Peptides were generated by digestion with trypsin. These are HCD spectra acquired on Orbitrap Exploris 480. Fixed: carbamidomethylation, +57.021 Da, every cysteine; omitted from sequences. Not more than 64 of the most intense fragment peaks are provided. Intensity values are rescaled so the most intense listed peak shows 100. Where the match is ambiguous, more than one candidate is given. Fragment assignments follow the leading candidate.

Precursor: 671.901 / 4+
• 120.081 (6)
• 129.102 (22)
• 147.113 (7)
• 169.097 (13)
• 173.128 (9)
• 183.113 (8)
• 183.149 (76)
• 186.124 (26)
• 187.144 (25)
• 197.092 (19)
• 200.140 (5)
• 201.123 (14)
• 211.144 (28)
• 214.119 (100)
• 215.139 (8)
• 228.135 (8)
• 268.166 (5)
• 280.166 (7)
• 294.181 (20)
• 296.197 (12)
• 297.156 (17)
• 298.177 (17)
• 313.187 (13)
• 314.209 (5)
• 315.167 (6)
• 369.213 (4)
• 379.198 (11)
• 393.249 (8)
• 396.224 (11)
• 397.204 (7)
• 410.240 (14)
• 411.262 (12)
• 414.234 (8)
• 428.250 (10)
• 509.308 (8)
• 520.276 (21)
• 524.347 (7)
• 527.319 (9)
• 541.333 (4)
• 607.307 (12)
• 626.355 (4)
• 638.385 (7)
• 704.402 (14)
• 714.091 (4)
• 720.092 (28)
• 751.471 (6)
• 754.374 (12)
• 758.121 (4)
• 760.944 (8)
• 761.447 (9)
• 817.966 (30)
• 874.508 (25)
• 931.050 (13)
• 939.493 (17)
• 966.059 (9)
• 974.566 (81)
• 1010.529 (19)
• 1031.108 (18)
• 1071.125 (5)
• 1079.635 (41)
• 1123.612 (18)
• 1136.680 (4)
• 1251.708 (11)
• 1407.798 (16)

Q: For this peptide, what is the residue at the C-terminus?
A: Lysine (K)

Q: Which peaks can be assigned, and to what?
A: imm F at 120.081 | y1-H2O at 129.102 | y1 at 147.113 | internal-VT-CO at 173.128 | internal-VT-H2O at 183.113 | internal-LP-CO at 183.149 | a2 at 186.124 | internal-TL-CO at 187.144 | b2-NH3 at 197.092 | internal-IN-CO at 200.140 | internal-VT at 201.123 | internal-LP at 211.144 | b2 at 214.119 | internal-TL at 215.139 | internal-IN at 228.135 | internal-PIS-H2O at 280.166 | y2 at 294.181 | internal-VTL-H2O at 296.197 | internal-NVT-H2O at 297.156 | internal-PIS at 298.177 | b3 at 313.187 | internal-VTL at 314.209 | internal-NVT at 315.167 | b4-H2O at 396.224 | b4-NH3 at 397.204 | internal-VTLP at 411.262 | b4 at 414.234 | internal-NVTL at 428.250 | b5-H2O at 509.308 | y4 at 520.276 | internal-PISLI at 524.347 | b5 at 527.319 | y5 at 607.307 | y11++ at 626.355 | internal-PISLIN at 638.385 | y13++ at 704.402 | y20+++ at 720.092 | y6 at 754.374 | y14++ at 760.944 | y14++ 13C at 761.447 | y15++ at 817.966 | y16++ at 874.508 | y17++ at 931.050 | y8 at 939.493 | y18-NH3++ at 966.059 | y18++ at 974.566 | y9 at 1010.529 | y19++ at 1031.108 | y20-NH3++ at 1071.125 | y20++ at 1079.635 | y10 at 1123.612 | y11 at 1251.708 | y13 at 1407.798

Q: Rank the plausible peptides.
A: {"VNVTLPISLINIGVKLAGKFSPEFK": "almost certain, 99%"}